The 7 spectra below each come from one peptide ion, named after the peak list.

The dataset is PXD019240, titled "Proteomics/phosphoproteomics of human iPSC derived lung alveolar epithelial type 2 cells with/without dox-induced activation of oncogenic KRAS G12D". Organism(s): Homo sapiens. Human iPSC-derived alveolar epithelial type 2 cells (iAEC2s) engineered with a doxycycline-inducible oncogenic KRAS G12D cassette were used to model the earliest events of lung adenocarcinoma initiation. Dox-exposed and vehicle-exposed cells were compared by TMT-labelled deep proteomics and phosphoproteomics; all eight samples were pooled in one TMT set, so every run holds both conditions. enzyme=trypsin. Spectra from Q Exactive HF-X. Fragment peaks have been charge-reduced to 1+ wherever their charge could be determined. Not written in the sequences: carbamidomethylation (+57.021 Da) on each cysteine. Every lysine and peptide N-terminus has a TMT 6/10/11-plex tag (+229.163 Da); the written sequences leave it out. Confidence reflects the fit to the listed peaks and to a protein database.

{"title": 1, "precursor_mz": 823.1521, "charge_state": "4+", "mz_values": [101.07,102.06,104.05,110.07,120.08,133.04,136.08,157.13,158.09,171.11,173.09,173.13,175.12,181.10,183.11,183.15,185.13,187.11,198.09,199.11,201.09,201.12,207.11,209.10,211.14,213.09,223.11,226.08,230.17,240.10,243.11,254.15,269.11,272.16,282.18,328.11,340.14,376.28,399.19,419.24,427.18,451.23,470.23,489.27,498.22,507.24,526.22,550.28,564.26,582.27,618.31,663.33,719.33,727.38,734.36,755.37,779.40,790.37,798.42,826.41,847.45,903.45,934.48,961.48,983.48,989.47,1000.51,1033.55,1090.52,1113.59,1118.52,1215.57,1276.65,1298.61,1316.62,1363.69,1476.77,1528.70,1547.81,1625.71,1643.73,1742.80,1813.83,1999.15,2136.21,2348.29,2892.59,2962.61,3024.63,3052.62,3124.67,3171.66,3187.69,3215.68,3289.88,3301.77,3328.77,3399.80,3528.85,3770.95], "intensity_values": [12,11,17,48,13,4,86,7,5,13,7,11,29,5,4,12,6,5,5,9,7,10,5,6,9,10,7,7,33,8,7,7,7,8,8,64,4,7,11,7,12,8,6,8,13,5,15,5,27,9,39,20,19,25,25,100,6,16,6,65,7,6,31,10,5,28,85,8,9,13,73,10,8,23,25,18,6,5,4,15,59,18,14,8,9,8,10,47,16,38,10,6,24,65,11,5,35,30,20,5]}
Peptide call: CVEHAYEPTPDDVAISYLPLAHMFER
How sure: confident, 99%
Other candidates: nothing close
PTMs: only the fixed ones
Chemical formula: C145[13C]4H222N35[15N]O44S2
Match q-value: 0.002
Explained peaks:
* 175.12 = y1 +R
* 451.23 = y3 +FE
* 582.27 = y4 +M
* 719.33 = y5 +H
* 790.37 = y6 +A
* 903.45 = y7 +L
* 1000.51 = y8 +P
* 1113.59 = y9 +L
* 1276.65 = y10 +Y
* 1363.69 = y11 +S
* 1476.77 = y12 +I
* 1547.81 = y13 +A
* 489.27 = b2 +CV
* 618.31 = b3 +E
* 755.37 = b4 +H
* 826.41 = b5 +A
* 989.47 = b6 +Y
* 1118.52 = b7 +E
* 1215.57 = b8 +P
* 1316.62 = b9 +T
* 1528.70 = b11 +PD
* 1643.73 = b12 +D
* 1742.80 = b13 +V
* 1813.83 = b14 +A
* 158.09 = y1-NH3
* 564.26 = y4-H2O
* 983.48 = y8-NH3
* 1298.61 = b9-H2O
* 1625.71 = b12-H2O
* 727.38 = a4
* 798.42 = a5
* 961.48 = a6
* 1090.52 = a7
* 157.13 = internal AI-CO
* 171.11 = internal VA
* 173.13 = internal IS-CO
* 181.10 = internal PT-H2O
* 183.11 = internal IS-H2O
* 183.15 = internal LP-CO
* 185.13 = internal AI
* 199.11 = internal PT
* 201.12 = internal IS
* 209.10 = internal HA
* 211.14 = internal LP
* 213.09 = internal PD
* 254.15 = internal AIS-H2O
* 269.11 = internal HM
* 272.16 = internal AIS
* 282.18 = internal PLA
* 328.11 = internal PDD
* 340.14 = internal AHM
* 419.24 = internal PLAH
* 427.18 = internal PDDV
* 498.22 = internal PDDVA
* 526.22 = internal PTPDD
* 550.28 = internal PLAHM
* 102.06 = immonium E
* 104.05 = immonium M
* 110.07 = immonium H
* 120.08 = immonium F
* 133.04 = immonium C(cam)
* 136.08 = immonium Y
* 230.17 = tag ion

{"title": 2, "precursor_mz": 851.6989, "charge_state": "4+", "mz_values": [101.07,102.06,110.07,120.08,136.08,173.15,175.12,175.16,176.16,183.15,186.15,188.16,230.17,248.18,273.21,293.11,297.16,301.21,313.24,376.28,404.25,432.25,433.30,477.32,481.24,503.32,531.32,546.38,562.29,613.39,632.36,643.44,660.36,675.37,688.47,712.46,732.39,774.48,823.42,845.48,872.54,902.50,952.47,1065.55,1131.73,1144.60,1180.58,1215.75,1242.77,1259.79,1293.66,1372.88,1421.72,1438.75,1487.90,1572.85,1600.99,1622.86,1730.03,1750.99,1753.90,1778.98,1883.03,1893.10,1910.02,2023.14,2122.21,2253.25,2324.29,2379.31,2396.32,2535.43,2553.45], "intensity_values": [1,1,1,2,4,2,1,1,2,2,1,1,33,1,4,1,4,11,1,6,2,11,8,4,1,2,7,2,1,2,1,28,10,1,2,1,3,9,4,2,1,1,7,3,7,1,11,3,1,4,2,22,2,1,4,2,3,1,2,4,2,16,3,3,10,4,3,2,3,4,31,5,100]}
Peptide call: M[+15.9949]GQLGLGNQTDAVPSPAQIMYNGQPITK
How sure: probable, 90%
Other candidates: nothing close
PTMs: oxidation on M1
Chemical formula: C142[13C]8H245N37[15N]2O46S2
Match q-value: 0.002
Explained peaks:
* 376.28 = y1 +K
* 477.32 = y2 +T
* 872.54 = y6
* 562.29 = b3 +M[+15.9949]GQ
* 675.37 = b4 +L
* 732.39 = b5 +G
* 845.48 = b6 +L
* 902.50 = b7 +G
* 1144.60 = b9 +NQ
* 101.07 = immonium Q
* 136.08 = immonium Y
* 230.17 = tag ion

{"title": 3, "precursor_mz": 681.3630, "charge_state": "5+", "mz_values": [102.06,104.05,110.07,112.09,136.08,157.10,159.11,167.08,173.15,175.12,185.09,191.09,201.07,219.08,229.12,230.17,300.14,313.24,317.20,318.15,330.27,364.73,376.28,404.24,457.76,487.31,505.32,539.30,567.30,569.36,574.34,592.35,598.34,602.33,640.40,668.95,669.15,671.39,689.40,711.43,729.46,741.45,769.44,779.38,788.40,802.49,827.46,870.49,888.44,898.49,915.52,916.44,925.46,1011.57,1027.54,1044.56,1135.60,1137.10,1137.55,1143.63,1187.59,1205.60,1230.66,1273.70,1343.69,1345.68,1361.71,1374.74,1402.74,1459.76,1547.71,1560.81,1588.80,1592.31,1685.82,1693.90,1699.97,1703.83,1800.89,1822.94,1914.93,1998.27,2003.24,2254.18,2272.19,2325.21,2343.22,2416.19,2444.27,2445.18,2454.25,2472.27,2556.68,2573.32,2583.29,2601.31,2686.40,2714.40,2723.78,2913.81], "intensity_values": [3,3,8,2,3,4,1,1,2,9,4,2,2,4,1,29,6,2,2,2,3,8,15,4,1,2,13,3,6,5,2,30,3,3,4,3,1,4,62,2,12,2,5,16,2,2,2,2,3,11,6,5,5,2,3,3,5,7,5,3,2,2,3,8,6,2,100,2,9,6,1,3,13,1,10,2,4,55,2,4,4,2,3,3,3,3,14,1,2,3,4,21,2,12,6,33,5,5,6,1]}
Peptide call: SSYPDHKEGEDPNKAEELPSEK
How sure: confident, 99%
Other candidates: nothing close
PTMs: only the fixed ones
Chemical formula: C137[13C]16H240N32[15N]4O50
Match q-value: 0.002
Explained peaks:
* 376.28 = y1 +K
* 505.32 = y2 +E
* 592.35 = y3 +S
* 689.40 = y4 +P
* 802.49 = y5 +L
* 1699.97 = y11
* 317.20 = b1 +S
* 404.24 = b2 +S
* 567.30 = b3 +Y
* 779.38 = b5 +PD
* 916.44 = b6 +H
* 1273.70 = b7 +K
* 1402.74 = b8 +E
* 1459.76 = b9 +G
* 1588.80 = b10 +E
* 1703.83 = b11 +D
* 1800.89 = b12 +P
* 1914.93 = b13 +N
* 2272.19 = b14 +K
* 2343.22 = b15 +A
* 2472.27 = b16 +E
* 2601.31 = b17 +E
* 2714.40 = b18 +L
* 487.31 = y2-H2O
* 574.34 = y3-H2O
* 671.39 = y4-H2O
* 1361.71 = y18-NH3^2
* 1685.82 = b11-H2O
* 2254.18 = b14-H2O
* 2325.21 = b15-H2O
* 2454.25 = b16-H2O
* 2583.29 = b17-H2O
* 539.30 = a3
* 888.44 = a6
* 1374.74 = a8
* 1560.81 = a10
* 2444.27 = a16
* 2573.32 = a17
* 2686.40 = a18
* 157.10 = internal PS-CO
* 167.08 = internal PS-H2O
* 185.09 = internal PS
* 569.36 = internal PNK
* 640.40 = internal PNKA
* 769.44 = internal PNKAE
* 898.49 = internal PNKAEE
* 102.06 = immonium E
* 110.07 = immonium H
* 136.08 = immonium Y
* 230.17 = tag ion

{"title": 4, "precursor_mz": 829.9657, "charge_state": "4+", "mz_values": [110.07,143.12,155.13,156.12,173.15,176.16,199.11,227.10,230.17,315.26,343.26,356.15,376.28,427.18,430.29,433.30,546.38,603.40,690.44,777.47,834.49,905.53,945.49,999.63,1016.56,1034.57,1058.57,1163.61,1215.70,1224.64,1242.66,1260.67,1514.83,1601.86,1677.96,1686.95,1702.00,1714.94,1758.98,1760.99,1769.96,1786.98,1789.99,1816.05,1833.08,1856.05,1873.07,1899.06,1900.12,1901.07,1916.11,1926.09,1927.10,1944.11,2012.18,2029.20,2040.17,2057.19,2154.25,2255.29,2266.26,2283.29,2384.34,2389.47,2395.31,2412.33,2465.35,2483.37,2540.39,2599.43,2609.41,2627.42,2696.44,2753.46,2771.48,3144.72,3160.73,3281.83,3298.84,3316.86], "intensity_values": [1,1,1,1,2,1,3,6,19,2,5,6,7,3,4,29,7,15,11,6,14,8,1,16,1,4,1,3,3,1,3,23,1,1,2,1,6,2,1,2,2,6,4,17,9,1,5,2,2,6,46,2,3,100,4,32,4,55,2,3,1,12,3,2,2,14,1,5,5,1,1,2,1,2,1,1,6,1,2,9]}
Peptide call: LSPKDSEKENQIPEEAGSSGLGK
How sure: confident, 99%
Other candidates: nothing close
PTMs: only the fixed ones
Chemical formula: C132[13C]16H246N32[15N]4O48
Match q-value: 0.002
Explained peaks:
* 376.28 = y1 +K
* 433.30 = y2 +G
* 546.38 = y3 +L
* 603.40 = y4 +G
* 690.44 = y5 +S
* 777.47 = y6 +S
* 834.49 = y7 +G
* 905.53 = y8 +A
* 1034.57 = y9 +E
* 1163.61 = y10 +E
* 1260.67 = y11 +P
* 343.26 = b1 +L
* 430.29 = b2 +S
* 999.63 = b5 +PKD
* 1215.70 = b7 +SE
* 1702.00 = b9 +KE
* 1816.05 = b10 +N
* 1944.11 = b11 +Q
* 2057.19 = b12 +I
* 2154.25 = b13 +P
* 2283.29 = b14 +E
* 2412.33 = b15 +E
* 2483.37 = b16 +A
* 2540.39 = b17 +G
* 2627.42 = b18 +S
* 2771.48 = b20 +SG
* 1016.56 = y9-H2O
* 1242.66 = y11-H2O
* 1926.09 = b11-H2O
* 2040.17 = b12-NH3
* 2266.26 = b14-NH3
* 2395.31 = b15-NH3
* 2465.35 = b16-H2O
* 2609.41 = b18-H2O
* 2696.44 = b19-H2O
* 2753.46 = b20-H2O
* 315.26 = a1
* 1916.11 = a11
* 2029.20 = a12
* 2255.29 = a14
* 2384.34 = a15
* 2599.43 = a18
* 3316.86 = precursor
* 199.11 = internal PE-CO
* 227.10 = internal PE
* 356.15 = internal PEE
* 427.18 = internal PEEA
* 230.17 = tag ion
* 1927.10 = b11-H2O iso1

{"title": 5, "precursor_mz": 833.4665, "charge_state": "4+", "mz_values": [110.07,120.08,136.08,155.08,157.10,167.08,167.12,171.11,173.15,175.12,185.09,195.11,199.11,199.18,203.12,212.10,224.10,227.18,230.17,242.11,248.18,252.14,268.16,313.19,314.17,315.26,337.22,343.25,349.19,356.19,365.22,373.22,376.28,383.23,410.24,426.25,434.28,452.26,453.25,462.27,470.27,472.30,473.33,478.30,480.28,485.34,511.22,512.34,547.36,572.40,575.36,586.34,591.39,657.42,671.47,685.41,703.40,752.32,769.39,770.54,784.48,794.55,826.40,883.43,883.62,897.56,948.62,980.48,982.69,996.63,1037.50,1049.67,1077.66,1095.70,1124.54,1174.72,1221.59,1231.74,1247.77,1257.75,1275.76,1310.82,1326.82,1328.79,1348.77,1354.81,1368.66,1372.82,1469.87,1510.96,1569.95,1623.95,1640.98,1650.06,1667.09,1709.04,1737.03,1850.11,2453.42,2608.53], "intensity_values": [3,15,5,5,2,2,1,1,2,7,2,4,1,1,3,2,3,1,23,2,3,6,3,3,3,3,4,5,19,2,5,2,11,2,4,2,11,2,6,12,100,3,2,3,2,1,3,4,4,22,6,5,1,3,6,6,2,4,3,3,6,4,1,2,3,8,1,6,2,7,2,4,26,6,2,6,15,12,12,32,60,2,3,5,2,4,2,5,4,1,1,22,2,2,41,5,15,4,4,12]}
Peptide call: VRPVLPGEPTPPPGLLLFPSGPGGPSDPPTR
How sure: confident, 99%
Other candidates: nothing close
PTMs: only the fixed ones
Chemical formula: C151[13C]4H245N38[15N]O42
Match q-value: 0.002
Explained peaks:
* 175.12 = y1 +R
* 373.22 = y3 +PT
* 470.27 = y4 +P
* 769.39 = y7 +PSD
* 826.40 = y8 +G
* 883.43 = y9 +G
* 980.48 = y10 +P
* 1037.50 = y11 +G
* 1124.54 = y12 +S
* 1221.59 = y13 +P
* 1368.66 = y14 +F
* 485.34 = b2 +VR
* 794.55 = b5 +PVL
* 948.62 = b7 +PG
* 1077.66 = b8 +E
* 1174.72 = b9 +P
* 1275.76 = b10 +T
* 1372.82 = b11 +P
* 1469.87 = b12 +P
* 1623.95 = b14 +PG
* 1737.03 = b15 +L
* 1850.11 = b16 +L
* 356.19 = y3-NH3
* 452.26 = y4-H2O
* 453.25 = y4-NH3
* 1257.75 = b10-H2O
* 1354.81 = b11-H2O
* 1049.67 = a8
* 1247.77 = a10
* 1709.04 = a15
* 155.08 = internal PG
* 157.10 = internal PS-CO
* 167.08 = internal PS-H2O
* 167.12 = internal PP-CO
* 171.11 = internal GL
* 185.09 = internal PS
* 195.11 = internal PP
* 199.11 = internal PT
* 199.18 = internal LL-CO
* 212.10 = internal GPG
* 224.10 = internal PSG-H2O
* 227.18 = internal LL
* 242.11 = internal PSG
* 252.14 = internal PPG
* 268.16 = internal LPG
* 349.19 = internal PPPG
* 365.22 = internal PPGL
* 462.27 = internal PPPGL
* 478.30 = internal PPGLL
* 511.22 = internal PGGPSD
* 575.36 = internal PPPGLL
* 591.39 = internal PPGLLL
* 120.08 = immonium F
* 230.17 = tag ion

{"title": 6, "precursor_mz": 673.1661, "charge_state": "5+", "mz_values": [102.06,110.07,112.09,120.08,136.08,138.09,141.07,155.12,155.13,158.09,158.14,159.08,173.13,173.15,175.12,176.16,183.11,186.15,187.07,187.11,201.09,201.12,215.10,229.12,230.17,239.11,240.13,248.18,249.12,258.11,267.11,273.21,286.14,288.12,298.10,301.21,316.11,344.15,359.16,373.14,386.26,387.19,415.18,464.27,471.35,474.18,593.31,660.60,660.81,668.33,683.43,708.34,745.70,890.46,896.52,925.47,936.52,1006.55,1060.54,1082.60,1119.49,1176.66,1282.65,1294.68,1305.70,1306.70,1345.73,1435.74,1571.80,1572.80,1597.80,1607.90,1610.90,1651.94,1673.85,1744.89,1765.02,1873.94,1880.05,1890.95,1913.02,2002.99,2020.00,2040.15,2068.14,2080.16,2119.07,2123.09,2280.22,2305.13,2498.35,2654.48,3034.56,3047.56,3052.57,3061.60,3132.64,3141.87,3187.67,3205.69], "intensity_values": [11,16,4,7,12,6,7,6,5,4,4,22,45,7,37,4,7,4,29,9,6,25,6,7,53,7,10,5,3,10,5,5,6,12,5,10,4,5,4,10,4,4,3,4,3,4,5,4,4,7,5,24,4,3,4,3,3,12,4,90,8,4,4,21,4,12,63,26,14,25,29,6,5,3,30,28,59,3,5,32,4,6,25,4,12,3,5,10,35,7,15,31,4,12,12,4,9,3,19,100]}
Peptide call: AYEDGCKTVDLKPDWGKGYSR
How sure: confident, 99%
Other candidates: nothing close
PTMs: only the fixed ones
Chemical formula: C139[13C]16H241N33[15N]4O43S
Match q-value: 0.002
Explained peaks:
* 175.12 = y1 +R
* 896.52 = y6
* 1082.60 = y7 +W
* 1294.68 = y9 +PD
* 1651.94 = y10 +K
* 1765.02 = y11 +L
* 1880.05 = y12 +D
* 2080.16 = y14 +TV
* 2654.48 = y17 +GCK
* 3061.60 = y20 +YED
* 301.21 = b1 +A
* 464.27 = b2 +Y
* 593.31 = b3 +E
* 708.34 = b4 +D
* 1282.65 = b7 +GCK
* 1597.80 = b10 +TVD
* 2068.14 = b12 +LK
* 2280.22 = b14 +PD
* 158.09 = y1-NH3
* 273.21 = a1
* 2040.15 = a12
* 683.43 = internal DLKP
* 102.06 = immonium E
* 112.09 = immonium R-NH3
* 136.08 = immonium Y
* 230.17 = tag ion

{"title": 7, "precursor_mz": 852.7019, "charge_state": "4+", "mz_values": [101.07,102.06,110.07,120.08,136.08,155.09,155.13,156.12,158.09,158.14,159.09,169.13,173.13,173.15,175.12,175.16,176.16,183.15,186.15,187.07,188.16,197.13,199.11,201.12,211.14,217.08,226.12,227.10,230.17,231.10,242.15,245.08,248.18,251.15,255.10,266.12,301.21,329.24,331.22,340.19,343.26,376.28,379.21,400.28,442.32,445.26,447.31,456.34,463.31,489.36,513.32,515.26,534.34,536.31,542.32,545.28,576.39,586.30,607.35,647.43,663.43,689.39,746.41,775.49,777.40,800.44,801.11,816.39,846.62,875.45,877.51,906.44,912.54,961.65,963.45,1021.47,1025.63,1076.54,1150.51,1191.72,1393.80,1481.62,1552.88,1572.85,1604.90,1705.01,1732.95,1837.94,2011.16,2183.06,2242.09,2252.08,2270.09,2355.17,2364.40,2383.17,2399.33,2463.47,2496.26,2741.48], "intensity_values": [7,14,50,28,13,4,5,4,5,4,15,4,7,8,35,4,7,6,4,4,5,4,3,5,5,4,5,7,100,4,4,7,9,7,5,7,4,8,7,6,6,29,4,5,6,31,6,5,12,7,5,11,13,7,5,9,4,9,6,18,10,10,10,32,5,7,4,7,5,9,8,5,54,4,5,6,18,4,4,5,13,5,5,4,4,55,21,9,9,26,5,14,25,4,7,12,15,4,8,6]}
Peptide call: TNPFGESGGSTKSETEDSILHQLFIVR
How sure: confident, 99%
Other candidates: nothing close
PTMs: only the fixed ones
Chemical formula: C144[13C]8H241N37[15N]2O49
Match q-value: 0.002
Explained peaks:
* 175.12 = y1 +R
* 534.34 = y4 +FIV
* 647.43 = y5 +L
* 775.49 = y6 +Q
* 912.54 = y7 +H
* 1025.63 = y8 +L
* 513.32 = y8^2
* 331.22 = b1 +T
* 445.26 = b2 +N
* 542.32 = b3 +P
* 689.39 = b4 +F
* 746.41 = b5 +G
* 875.45 = b6 +E
* 1837.94 = b14
* 2183.06 = b17 +TED
* 2270.09 = b18 +S
* 2383.17 = b19 +I
* 2496.26 = b20 +L
* 158.09 = y1-NH3
* 2252.08 = b18-H2O
* 2242.09 = a18
* 2355.17 = a19
* 379.21 = internal LHQ
* 101.07 = immonium Q
* 102.06 = immonium E
* 110.07 = immonium H
* 120.08 = immonium F
* 230.17 = tag ion